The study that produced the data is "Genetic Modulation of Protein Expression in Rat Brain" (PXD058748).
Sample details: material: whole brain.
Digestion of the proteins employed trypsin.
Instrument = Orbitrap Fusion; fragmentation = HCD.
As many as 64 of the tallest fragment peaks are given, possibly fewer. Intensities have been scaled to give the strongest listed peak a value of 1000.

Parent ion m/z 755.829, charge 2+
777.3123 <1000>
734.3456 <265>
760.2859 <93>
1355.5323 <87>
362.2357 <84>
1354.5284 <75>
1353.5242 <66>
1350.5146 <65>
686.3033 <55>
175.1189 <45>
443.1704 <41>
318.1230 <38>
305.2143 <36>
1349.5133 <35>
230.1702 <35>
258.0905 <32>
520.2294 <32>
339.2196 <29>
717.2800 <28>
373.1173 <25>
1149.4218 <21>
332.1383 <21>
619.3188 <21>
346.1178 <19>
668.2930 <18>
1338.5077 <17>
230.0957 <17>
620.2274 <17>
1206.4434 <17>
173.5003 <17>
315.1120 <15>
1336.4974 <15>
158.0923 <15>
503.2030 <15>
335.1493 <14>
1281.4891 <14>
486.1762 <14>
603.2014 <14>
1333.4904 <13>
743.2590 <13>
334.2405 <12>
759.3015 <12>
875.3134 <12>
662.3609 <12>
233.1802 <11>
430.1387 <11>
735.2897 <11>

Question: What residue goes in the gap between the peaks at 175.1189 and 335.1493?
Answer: Measured gap 160.0304 versus residue mass 160.0306: a match to cysteine (C) with carbamidomethylation.

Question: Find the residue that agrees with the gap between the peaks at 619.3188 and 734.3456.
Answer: The two peaks differ by 115.0268; this matches aspartate (D), residue mass 115.0269.

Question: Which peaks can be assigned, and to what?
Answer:
  158.0923 y1-NH3
  175.1189 y1
  230.0957 int PC[+57.0215]-CO
  258.0905 int PC[+57.0215]
  305.2143 whole tag
  315.1120 int PC[+57.0215]G
  318.1230 y2-NH3
  334.2405 a1
  335.1493 y2
  346.1178 int C[+57.0215]GQ
  362.2357 b1
  373.1173 int PC[+57.0215]D
  430.1387 int DPC[+57.0215]G
  443.1704 int PC[+57.0215]GQ
  503.2030 y4-NH3
  520.2294 y4
  603.2014 int PC[+57.0215]GQC[+57.0215]
  619.3188 b3
  734.3456 b4
  760.2859 y6-NH3
  777.3123 y6
  875.3134 y7-NH3
  1149.4218 y9

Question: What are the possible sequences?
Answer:
1. [+304.2071]-GPC[+57.0215]DPC[+57.0215]GQC[+57.0215]R | 0.99